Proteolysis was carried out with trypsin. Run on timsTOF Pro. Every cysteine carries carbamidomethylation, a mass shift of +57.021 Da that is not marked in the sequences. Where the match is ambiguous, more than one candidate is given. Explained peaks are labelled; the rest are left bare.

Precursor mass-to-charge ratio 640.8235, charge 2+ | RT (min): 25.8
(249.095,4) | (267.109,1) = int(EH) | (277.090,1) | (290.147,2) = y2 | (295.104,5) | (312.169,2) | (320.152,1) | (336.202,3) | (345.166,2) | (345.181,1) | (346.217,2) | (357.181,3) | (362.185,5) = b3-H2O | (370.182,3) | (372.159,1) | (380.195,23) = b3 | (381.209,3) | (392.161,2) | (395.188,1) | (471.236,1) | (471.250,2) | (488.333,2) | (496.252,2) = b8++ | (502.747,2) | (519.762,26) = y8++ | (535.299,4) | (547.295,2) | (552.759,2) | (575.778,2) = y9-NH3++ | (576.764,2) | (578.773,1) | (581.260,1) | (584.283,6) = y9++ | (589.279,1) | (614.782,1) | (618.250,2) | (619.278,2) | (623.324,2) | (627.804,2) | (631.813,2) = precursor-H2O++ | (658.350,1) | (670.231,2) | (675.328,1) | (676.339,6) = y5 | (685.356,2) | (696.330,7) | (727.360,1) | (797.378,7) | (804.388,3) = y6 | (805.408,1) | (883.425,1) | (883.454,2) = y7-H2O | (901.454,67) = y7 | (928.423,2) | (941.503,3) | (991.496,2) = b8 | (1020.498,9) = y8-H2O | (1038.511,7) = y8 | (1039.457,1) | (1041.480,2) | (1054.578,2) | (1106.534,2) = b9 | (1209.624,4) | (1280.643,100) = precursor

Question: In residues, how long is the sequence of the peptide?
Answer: It has 10 residues.

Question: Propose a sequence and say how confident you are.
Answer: IEHPQSWIDR
Estimated confidence: 99%

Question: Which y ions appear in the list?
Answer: y2, y5, y6, y7, y8 and y9.